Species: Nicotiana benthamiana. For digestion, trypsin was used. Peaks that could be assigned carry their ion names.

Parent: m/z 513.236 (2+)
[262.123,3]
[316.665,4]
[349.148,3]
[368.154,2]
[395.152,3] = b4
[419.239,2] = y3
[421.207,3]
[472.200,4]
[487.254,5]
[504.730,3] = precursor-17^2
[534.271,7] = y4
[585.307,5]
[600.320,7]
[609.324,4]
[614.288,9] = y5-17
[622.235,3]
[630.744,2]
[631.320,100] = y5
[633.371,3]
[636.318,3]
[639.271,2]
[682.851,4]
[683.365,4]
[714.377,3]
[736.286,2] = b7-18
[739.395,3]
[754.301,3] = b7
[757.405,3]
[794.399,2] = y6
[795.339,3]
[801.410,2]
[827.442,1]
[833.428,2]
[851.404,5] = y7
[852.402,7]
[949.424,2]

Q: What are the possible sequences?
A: SSGYPDFPR
Est. probability: 0.99

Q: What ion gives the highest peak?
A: The ion y5 gives the peak at m/z 631.320; it corresponds to the last 5 residues (PDFPR), charge 1+.